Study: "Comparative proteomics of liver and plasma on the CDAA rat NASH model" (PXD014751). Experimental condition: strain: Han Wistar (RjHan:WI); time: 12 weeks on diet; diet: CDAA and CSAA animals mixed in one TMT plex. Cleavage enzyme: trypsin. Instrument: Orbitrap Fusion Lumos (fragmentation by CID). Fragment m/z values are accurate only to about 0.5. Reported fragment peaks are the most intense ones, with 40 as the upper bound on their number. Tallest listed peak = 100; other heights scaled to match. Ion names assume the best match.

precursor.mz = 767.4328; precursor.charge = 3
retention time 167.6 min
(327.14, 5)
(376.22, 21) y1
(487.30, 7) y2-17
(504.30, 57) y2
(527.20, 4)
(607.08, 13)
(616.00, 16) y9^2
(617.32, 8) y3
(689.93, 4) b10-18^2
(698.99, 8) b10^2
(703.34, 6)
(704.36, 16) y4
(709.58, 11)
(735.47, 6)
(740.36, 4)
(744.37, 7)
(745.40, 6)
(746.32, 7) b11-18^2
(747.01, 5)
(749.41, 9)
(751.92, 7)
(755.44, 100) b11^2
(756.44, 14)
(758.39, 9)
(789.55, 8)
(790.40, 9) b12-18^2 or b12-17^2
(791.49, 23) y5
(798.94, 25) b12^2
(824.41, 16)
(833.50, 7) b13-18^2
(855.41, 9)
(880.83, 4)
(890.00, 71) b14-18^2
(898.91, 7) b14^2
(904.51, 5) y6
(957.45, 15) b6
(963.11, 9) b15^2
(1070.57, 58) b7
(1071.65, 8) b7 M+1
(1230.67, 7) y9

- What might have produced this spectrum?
  * (tmt)-NNQIEELPTQISSLQK(tmt) [99%]

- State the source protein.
  Ras suppressor protein 1 (Rsu1, A0A8I5ZQM5), residues 72 to 87 (shared; other genes: 1).

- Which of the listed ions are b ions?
  b6, b7, b10, b11, b12, b14 and b15.